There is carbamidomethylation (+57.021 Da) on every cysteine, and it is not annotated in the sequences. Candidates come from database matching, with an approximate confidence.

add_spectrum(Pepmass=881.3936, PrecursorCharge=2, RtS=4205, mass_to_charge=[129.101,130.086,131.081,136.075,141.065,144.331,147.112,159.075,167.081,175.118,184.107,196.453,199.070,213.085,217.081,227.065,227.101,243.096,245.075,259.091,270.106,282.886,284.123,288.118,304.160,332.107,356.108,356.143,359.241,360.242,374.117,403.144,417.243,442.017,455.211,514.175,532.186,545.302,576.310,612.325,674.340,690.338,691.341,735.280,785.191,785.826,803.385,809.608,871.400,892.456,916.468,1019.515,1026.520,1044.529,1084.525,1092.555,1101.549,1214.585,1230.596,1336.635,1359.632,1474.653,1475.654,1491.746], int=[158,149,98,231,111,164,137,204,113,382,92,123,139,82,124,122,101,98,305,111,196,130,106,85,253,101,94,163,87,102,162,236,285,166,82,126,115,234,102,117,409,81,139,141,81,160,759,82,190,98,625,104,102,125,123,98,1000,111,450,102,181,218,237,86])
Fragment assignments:
175.118: y1
304.160: y2
417.243: y3
545.302: y4
674.340: y5
803.385: y6
916.468: y7
1044.529: y8
1101.549: y9
1230.596: y10
1359.632: y11
1474.653: y12
159.075: b2
288.118: b3
403.144: b4
532.186: b5
1026.520: y8-H2O
1084.525: y9-NH3
141.065: b2-H2O
270.106: b3-H2O
514.175: b5-H2O
131.081: a2
199.070: int. SE-H2O
217.081: int. SE
227.065: int. ED-H2O
245.075: int. ED
259.091: int. EE
332.107: int. SED
356.108: int. EDE-H2O
374.117: int. EDE
1475.654: y12 13C
Possible peptides:
- ASEDEEGQLEEQIER (confidence 99%)
PTMs: none
Formula: C70H112N20O33
Precursor error: +1.5 ppm
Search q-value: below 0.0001
Taxon: Sparus aurata
Observed mass: 1760.773 Da

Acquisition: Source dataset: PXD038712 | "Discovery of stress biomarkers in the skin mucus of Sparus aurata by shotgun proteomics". The sample was taken from Sparus aurata. The sample: material: skin mucus; treatment: repeated net-handling. The digesting enzyme was trypsin. Spectra were acquired on Q Exactive.